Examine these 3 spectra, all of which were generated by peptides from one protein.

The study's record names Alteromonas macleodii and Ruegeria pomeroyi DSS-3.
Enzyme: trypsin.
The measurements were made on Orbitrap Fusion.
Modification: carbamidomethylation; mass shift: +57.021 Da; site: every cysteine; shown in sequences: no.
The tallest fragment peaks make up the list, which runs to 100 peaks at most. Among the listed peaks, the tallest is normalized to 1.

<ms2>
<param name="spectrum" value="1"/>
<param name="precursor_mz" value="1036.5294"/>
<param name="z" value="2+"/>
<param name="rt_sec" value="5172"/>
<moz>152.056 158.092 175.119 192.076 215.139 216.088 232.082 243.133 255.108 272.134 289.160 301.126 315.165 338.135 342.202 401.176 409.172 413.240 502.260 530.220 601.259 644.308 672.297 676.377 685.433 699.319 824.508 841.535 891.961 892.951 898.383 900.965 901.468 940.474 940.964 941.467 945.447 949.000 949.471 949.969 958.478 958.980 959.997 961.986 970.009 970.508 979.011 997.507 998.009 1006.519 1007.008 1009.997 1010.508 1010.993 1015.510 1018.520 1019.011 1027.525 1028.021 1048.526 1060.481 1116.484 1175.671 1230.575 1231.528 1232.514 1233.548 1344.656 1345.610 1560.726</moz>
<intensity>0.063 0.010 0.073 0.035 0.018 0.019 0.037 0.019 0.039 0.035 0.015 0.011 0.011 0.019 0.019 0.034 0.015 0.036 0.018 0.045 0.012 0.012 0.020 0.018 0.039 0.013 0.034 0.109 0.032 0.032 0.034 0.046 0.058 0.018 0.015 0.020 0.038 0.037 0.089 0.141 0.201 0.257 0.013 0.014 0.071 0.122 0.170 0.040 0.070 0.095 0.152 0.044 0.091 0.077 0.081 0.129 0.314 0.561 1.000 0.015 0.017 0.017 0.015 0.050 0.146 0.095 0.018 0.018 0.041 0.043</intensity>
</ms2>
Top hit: DREEAAPEFADRLVAINR
ID confidence: confident
Peak annotations: 158.092 -> y(1)-NH3 | 175.119 -> y(1) | 255.108 -> b(2)-NH3 | 272.134 -> b(2) | 289.160 -> y(2) | 401.176 -> b(3) | 530.220 -> b(4) | 601.259 -> b(5) | 672.297 -> b(6) | 685.433 -> y(6) | 824.508 -> y(7)-NH3 | 841.535 -> y(7) | 891.961 -> y(16)-H2O^2+ | 898.383 -> b(8) | 900.965 -> y(16)^2+ | 901.468 -> y(16)^2+ M+1 | 940.474 -> b(17)-H2O^2+ | 940.964 -> b(17)-NH3^2+ | 941.467 -> b(17)-NH3^2+ M+1 | 949.471 -> b(17)^2+ | 949.969 -> b(17)^2+ M+1 | 970.009 -> y(17)-H2O^2+ | 970.508 -> y(17)-NH3^2+ | 979.011 -> y(17)^2+ | 1027.525 -> prec-H2O^2+ | 1028.021 -> prec-NH3^2+ | 1116.484 -> b(10) | 1231.528 -> b(11)

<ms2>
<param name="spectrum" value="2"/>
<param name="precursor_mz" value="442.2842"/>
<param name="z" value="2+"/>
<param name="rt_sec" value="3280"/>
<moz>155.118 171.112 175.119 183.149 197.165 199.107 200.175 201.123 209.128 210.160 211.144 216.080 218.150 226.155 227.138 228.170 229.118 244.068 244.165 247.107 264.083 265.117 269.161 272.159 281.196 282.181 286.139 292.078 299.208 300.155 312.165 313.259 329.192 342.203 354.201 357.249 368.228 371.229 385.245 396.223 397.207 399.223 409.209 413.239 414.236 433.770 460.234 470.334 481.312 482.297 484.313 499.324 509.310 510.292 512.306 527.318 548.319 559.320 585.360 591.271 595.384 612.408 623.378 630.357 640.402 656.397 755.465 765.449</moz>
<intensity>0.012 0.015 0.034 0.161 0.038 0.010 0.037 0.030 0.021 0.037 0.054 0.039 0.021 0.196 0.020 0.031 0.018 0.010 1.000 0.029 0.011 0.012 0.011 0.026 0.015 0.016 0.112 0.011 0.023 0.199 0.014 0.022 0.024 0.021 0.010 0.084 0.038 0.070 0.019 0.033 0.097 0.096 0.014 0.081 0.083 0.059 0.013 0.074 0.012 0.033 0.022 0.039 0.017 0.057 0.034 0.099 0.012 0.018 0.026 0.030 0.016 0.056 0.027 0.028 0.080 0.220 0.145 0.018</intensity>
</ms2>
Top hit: KVADILPK
ID confidence: confident
Peak annotations: 171.112 -> int. VA | 199.107 -> b(4)-NH3^2+ | 200.175 -> a(2) | 201.123 -> int. DI-CO | 210.160 -> b(2)-H2O | 211.144 -> b(2)-NH3 | 226.155 -> y(2)-H2O | 227.138 -> y(2)-NH3 | 228.170 -> b(2) | 229.118 -> int. DI | 244.165 -> y(2) | 281.196 -> b(3)-H2O | 282.181 -> b(3)-NH3 | 286.139 -> int. VAD | 299.208 -> b(3) | 300.155 -> int. ADI | 342.203 -> int. DIL | 357.249 -> y(3) | 396.223 -> b(4)-H2O | 397.207 -> b(4)-NH3 | 399.223 -> int. VADI | 413.239 -> int. ADIL | 414.236 -> b(4) | 433.770 -> prec-NH3^2+ | 470.334 -> y(4) | 499.324 -> a(5) | 509.310 -> b(5)-H2O | 510.292 -> b(5)-NH3 | 527.318 -> b(5) | 585.360 -> y(5) | 612.408 -> a(6) | 623.378 -> b(6)-NH3 | 640.402 -> b(6) | 656.397 -> y(6) | 755.465 -> y(7)

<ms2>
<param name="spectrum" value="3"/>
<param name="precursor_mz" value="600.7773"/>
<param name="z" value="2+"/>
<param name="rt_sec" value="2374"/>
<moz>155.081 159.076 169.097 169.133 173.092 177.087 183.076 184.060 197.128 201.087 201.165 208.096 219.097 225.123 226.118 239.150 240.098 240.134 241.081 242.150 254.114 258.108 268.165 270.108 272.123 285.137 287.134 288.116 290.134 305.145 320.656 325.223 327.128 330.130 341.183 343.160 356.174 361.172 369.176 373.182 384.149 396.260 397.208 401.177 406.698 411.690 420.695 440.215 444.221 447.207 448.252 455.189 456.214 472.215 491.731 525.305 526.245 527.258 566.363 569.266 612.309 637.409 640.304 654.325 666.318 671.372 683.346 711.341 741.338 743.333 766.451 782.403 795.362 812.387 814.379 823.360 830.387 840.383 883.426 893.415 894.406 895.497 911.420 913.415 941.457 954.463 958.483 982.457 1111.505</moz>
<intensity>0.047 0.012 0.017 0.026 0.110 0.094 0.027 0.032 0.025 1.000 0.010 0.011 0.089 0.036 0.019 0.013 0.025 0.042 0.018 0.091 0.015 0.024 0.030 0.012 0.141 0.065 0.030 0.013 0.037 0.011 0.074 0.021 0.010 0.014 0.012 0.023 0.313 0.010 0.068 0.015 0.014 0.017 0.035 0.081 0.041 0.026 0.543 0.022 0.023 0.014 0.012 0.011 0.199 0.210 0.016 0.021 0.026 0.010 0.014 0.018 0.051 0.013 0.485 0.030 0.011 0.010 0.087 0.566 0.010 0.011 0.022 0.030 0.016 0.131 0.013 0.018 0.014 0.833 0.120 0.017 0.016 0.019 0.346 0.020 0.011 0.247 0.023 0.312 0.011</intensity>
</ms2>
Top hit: RDEAPAAEAAEA
ID confidence: confident
Peak annotations: 169.097 -> int. AP | 201.087 -> y(2)-H2O | 219.097 -> y(2) | 240.134 -> int. APA | 272.123 -> y(3)-H2O | 290.134 -> y(3) | 320.656 -> b(6)^2+ | 343.160 -> y(4)-H2O | 356.174 -> b(7)^2+ | 361.172 -> y(4) | 369.176 -> int. EAPA | 373.182 -> a(3) | 384.149 -> b(3)-NH3 | 401.177 -> b(3) | 411.690 -> b(8)-H2O^2+ | 420.695 -> b(8)^2+ | 440.215 -> int. PAAEA | 444.221 -> a(4) | 447.207 -> b(9)-H2O^2+ | 455.189 -> b(4)-NH3 | 456.214 -> b(9)^2+ | 472.215 -> b(4) | 491.731 -> b(10)^2+ | 569.266 -> b(5) | 612.309 -> a(6) | 640.304 -> b(6) | 683.346 -> a(7) | 711.341 -> b(7) | 812.387 -> a(8) | 823.360 -> b(8)-NH3 | 840.383 -> b(8) | 883.426 -> a(9) | 893.415 -> b(9)-H2O | 911.420 -> b(9) | 954.463 -> a(10) | 982.457 -> b(10) | 1111.505 -> b(11)
Probable second peptide in the scan: LQKPVAEEQSA (2+, m/z 600.32): 177.087 -> y(2) | 242.150 -> b(2) | 305.145 -> y(3) | 566.363 -> b(5) | 830.387 -> y(8) | 958.483 -> y(9)

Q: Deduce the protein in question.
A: Small ribosomal subunit protein uS5 (rpsE, Q5LW41, Ruegeria pomeroyi).

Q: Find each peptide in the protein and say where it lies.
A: DREEAAPEFADRLVAINR (13-30), KVADILPK (171-178), RDEAPAAEAAEA (179-190).

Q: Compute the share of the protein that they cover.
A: Coverage: 38 of 190 residues, 20%.